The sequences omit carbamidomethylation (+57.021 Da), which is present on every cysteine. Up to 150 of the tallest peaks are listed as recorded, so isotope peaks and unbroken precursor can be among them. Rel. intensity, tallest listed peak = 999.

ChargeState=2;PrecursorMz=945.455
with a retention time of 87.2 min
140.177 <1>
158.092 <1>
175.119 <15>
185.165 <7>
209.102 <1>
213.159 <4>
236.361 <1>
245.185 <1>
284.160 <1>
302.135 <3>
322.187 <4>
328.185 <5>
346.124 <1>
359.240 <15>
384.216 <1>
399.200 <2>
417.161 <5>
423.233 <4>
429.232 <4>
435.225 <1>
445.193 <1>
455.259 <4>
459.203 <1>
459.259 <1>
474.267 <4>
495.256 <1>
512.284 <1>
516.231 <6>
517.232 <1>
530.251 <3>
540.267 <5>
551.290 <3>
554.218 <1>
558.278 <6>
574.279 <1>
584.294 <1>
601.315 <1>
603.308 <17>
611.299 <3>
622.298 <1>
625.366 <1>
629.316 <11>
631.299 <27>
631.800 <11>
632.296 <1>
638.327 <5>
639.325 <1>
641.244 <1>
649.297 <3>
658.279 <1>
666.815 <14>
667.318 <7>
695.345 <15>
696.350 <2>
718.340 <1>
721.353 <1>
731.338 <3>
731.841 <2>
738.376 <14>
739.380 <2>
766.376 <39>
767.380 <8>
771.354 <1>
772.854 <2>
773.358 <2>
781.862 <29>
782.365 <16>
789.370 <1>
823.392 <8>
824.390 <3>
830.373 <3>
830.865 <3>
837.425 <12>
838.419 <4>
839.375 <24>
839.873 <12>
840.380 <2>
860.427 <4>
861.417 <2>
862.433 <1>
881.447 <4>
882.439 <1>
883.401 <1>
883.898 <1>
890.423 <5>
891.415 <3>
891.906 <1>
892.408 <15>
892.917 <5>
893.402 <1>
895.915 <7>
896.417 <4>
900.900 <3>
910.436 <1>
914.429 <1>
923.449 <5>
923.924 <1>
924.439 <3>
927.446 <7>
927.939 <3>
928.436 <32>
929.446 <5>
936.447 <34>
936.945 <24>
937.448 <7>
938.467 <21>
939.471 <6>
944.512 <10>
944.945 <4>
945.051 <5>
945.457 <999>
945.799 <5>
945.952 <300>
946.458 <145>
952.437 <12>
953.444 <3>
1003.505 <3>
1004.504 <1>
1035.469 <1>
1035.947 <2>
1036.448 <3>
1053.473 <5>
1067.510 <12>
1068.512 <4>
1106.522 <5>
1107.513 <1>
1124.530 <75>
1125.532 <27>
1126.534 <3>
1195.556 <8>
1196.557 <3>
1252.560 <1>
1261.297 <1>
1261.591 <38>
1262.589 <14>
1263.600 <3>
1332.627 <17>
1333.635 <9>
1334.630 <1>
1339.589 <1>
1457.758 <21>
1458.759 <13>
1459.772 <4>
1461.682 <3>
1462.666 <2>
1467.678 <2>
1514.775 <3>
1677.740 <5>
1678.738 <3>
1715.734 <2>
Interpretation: VIDTEAHGETAAGSQTFR
Conf.: secure, 99%
Lower-ranked matches: none
Mods: none
Matched intensity: 89%
Neutral mass: 1888.895 Da
Stretches of unproven order: none
Assignments:
158.092: y1-NH3
175.119: y1
185.165: a2
209.102: internal-AH
213.159: b2
302.135: internal-TEA
322.187: y2
328.185: b3
346.124: internal-DTE
417.161: internal-DTEA
423.233: y3
429.232: b4
540.267: b5-H2O
551.290: y4
558.278: b5
601.315: a6
611.299: b6-H2O
622.298: y12-H2O++
629.316: b6
631.299: y12++
631.800: y12++ 13C
632.296: y12++ 13C2
638.327: y5
639.325: y5 13C
666.815: y13++
667.318: y13++ 13C
695.345: y6
696.350: y6 13C
731.338: y14++
731.841: y14++ 13C
738.376: a7
739.380: a7 13C
766.376: b7
767.380: b7 13C
772.854: y15-H2O++
773.358: y15-NH3++
781.862: y15++
782.365: y15++ 13C
823.392: b8
824.390: b8 13C
830.373: y16-H2O++
830.865: y16-NH3++
837.425: y8
839.375: y16++
839.873: y16++ 13C
840.380: y16++ 13C2
895.915: y17++
896.417: y17++ 13C
924.439: a9
936.447: prec-H2O++
936.945: prec-H2O++ 13C
937.448: prec-H2O++ 13C2
938.467: y9
939.471: y9 13C
945.457: prec++
945.952: prec++ 13C
946.458: prec++ 13C2
952.437: b9
953.444: b9 13C
1035.469: b10-H2O
1053.473: b10
1067.510: y10
1068.512: y10 13C
1106.522: b11-H2O
1124.530: b11
1125.532: b11 13C
1126.534: b11 13C2
1195.556: b12
1196.557: b12 13C
1261.591: y12
1262.589: y12 13C
1263.600: y12 13C2
1332.627: y13
1333.635: y13 13C
1334.630: y13 13C2
1461.682: y14
1467.678: b15
1677.740: y16
1678.738: y16 13C

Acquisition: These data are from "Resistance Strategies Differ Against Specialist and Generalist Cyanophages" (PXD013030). Experimental condition: organism: Synechococcus; treatment: cyanophage infection. Proteolytic enzyme: trypsin. MS/MS on Q Exactive, fragmentation by HCD.